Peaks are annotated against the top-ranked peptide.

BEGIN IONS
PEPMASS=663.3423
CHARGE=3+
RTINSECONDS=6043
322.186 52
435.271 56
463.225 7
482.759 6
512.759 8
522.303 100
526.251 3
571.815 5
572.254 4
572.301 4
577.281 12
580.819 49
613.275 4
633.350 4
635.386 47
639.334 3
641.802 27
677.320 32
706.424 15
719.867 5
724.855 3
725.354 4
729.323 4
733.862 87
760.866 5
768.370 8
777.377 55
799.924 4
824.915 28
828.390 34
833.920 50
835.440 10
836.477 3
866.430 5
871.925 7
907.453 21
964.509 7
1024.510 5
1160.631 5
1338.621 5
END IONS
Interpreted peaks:
y2 +FR: 322.19
y3 +L: 435.27
y4 +S: 522.30
y5 +L: 635.39
y6 +A: 706.42
y8 +EE: 964.51
y8 2+: 482.76
y10 +PV: 1160.63
y10 2+: 580.82
y15 2+: 866.43
b6: 729.32
b7 +V: 828.39
b8 2+ +P: 463.23
b9 +V: 1024.51
b9 2+: 512.76
b10 2+ +E: 577.28
b11 2+ +E: 641.80
b12 2+ +A: 677.32
b13 2+ +L: 733.86
b14 2+ +S: 777.38
b15 2+ +L: 833.92
b16 2+ +F: 907.45
y10-H2O 2+: 571.82
y10-NH3 2+: 572.30
b13-H2O 2+: 724.86
b13-NH3 2+: 725.35
b14-H2O 2+: 768.37
b15-H2O 2+: 824.92
int PVEEA: 526.25
int PVEEAL: 639.33
Proposed sequence: KQPEMDVPVEEALSLFR [99%]
Mods: none | Bond coverage: 12 of 16

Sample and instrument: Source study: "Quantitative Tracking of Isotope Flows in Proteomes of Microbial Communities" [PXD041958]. The sample: organism: acid mine drainage microbial community; material: biofilm; time: time point 0; setting: laboratory bioreactor, 40 °C, aerobic. Proteolysis was carried out with trypsin. Note that the data were acquired on LTQ Orbitrap Velos with CID fragmentation.